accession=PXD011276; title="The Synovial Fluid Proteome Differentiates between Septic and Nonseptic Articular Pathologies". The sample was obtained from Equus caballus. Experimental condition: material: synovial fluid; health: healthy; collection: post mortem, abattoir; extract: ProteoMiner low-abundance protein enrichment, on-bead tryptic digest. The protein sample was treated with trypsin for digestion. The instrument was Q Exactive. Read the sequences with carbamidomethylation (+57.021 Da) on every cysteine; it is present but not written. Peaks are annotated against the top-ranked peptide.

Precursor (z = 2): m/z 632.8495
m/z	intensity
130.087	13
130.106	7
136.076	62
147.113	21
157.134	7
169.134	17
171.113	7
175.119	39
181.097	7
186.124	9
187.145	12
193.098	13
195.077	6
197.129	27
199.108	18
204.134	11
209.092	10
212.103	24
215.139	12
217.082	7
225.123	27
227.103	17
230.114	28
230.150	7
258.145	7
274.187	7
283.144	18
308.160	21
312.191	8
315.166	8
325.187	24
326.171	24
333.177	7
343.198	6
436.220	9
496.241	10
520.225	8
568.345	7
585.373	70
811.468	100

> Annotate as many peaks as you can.
y_1+ 175.119
y_2+ 274.187
y_5+ 585.373
y_7+ 811.468
b_2+ 225.123
b_3+ 326.171
y_5-NH3+ 568.345
b_3-H2O+ 308.160
b_4-H2O+ 436.220
a_2+ 197.129
int PT-CO 171.113
int PT-H2O 181.097
int LT-CO 187.145
int PT 199.108
int PE-H2O 209.092
int TQ-H2O 212.103
int LT 215.139
int PE 227.103
int TQ 230.114
int PTL 312.191
int LTQ-H2O 325.187
int LTQ 343.198

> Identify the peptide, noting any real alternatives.
(-17.03)-QLTQPEPTLVR, probability 99%

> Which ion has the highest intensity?
For m/z 811.468, the assignment is y_7+: the last 7 residues (PEPTLVR), charge 1+.

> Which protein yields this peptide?
Drebrin-like protein (DBNL, A0A5F5PJ10), residues 429 to 439.

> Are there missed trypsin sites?
Zero missed sites.